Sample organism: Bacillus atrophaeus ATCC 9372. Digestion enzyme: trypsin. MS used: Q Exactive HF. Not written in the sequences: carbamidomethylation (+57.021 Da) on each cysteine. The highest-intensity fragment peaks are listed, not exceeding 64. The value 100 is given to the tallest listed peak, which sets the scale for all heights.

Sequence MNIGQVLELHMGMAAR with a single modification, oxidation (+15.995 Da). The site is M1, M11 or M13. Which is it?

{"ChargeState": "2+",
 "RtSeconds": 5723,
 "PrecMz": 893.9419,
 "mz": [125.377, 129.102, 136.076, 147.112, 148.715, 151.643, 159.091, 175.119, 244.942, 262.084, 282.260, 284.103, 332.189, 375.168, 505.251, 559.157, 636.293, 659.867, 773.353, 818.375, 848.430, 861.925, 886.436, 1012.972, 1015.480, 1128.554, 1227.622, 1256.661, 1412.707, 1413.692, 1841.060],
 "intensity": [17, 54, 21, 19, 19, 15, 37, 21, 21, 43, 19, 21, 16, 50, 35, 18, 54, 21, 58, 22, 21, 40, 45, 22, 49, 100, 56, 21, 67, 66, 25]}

The signal assigned to y7 at 773.353, y10 at 1128.554 and y13 at 1412.707 is compatible with M1 and not with M11. The modification must be on M1, not on M13, to fit y7 at 773.353, y10 at 1128.554 and y13 at 1412.707. M1 bears the modification, and the peptide is M[Oxidation]NIGQVLELHMGMAAR.

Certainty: 99%
Ions assigned: 175.119: y1, 262.084: b2, 375.168: b3, 505.251: y5, 636.293: y6, 773.353: y7, 886.436: y8, 1015.480: y9, 1128.554: y10, 1227.622: y11, 1412.707: y13